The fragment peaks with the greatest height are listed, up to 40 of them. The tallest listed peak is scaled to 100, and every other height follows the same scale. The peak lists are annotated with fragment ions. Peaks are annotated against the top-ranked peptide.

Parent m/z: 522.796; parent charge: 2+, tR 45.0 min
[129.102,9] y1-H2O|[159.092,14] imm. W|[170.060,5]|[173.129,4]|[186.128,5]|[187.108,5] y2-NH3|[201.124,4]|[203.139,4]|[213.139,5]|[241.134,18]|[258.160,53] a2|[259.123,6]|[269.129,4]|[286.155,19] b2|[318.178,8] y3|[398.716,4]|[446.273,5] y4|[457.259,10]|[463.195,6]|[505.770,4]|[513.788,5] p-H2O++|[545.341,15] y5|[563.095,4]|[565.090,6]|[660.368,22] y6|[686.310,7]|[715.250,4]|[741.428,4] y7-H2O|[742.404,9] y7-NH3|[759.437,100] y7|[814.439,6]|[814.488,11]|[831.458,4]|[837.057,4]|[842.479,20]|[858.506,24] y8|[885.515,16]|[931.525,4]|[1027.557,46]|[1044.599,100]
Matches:
#1 WVVDVKNGK	99%
Intensity explained: 49% | From protein: Sterol carrier protein 2 (SCP2, P22307) | Residues: 474-482 | Organism: Homo sapiens | Observed mass: 1043.577 Da

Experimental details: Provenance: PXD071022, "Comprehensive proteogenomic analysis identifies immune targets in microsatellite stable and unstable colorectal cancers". The material is from Homo sapiens. Sample conditions: material: primary tumor tissue (colon); clinical group: colorectal adenocarcinoma; extract: HLA class I peptides (W6/32 immunoprecipitation). The peptides under study were measured in the absence of a protease digestion step. The measurements were made on Orbitrap Ascend.